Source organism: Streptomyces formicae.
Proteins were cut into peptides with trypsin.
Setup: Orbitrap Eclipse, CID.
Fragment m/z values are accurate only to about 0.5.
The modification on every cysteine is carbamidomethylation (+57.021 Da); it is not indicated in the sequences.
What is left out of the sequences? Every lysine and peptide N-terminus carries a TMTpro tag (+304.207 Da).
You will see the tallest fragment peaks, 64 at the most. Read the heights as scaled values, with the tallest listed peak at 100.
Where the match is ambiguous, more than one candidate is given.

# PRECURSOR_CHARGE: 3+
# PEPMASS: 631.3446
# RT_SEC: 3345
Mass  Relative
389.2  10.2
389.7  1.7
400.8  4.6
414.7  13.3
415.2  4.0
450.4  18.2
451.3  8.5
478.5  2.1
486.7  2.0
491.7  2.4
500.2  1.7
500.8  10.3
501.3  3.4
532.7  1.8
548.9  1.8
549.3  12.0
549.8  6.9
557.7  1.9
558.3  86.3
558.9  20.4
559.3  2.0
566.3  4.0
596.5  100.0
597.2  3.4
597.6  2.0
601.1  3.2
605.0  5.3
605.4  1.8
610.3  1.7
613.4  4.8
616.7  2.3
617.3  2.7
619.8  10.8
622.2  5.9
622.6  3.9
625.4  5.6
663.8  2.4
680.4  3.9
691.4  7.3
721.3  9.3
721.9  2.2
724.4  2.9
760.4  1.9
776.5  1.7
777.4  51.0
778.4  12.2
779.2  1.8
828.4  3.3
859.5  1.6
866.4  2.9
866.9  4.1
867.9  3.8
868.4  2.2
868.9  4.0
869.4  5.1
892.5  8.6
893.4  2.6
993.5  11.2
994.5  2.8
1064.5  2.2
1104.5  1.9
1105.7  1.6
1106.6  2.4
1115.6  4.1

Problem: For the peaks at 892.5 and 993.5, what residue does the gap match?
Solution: Observed difference: 101.0. Matching residue: threonine (T). Residue mass: 101.0.

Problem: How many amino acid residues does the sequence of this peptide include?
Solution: The peptide is 11 residues long.

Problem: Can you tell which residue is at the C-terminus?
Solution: Lysine (K)

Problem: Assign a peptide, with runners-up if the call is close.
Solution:
  ILCHATDPNDK (confidence 99%)

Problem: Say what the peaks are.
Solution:
389.2,y4++
414.7,b4++
450.4,b5++
451.3,y1
500.8,b6++
549.3,y2-NH3 or b7-H2O++
558.3,b7++
566.3,y2
663.8,b9++
680.4,y3
691.4,b3
721.3,b10++
777.4,y4
778.4,y4 M+1
828.4,b4
892.5,y5
893.4,y5 M+1
993.5,y6
994.5,y6 M+1
1064.5,y7
1115.6,b7